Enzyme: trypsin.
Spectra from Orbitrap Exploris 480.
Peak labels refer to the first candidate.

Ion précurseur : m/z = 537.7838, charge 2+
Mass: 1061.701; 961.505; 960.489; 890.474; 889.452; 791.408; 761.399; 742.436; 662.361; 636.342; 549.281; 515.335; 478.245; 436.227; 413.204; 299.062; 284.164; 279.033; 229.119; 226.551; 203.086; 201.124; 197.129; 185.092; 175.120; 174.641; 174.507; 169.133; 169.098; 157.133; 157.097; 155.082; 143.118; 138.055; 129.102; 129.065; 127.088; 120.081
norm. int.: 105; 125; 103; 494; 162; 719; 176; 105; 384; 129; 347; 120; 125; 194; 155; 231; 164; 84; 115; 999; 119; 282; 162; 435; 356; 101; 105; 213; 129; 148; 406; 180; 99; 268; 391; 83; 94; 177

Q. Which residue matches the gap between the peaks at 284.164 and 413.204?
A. The step is 129.040; glutamate (E) has residue mass 129.043 and matches it.

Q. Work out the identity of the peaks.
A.
y1 +R	175.120
y4 +TAM	478.245
y5 +A	549.281
y6 +L	662.361
y7 +E	791.408
y8 +V	890.474
b2 +SP	185.092
b3 +V	284.164
b4 +E	413.204
a2	157.097
PV-CO internal	169.133
PV internal	197.129
VE-CO internal	201.124
AM internal	203.086
VE internal	229.119

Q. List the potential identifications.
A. SPVELATAMR - 99%

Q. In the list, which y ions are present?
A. y1, y4, y5, y6, y7 and y8.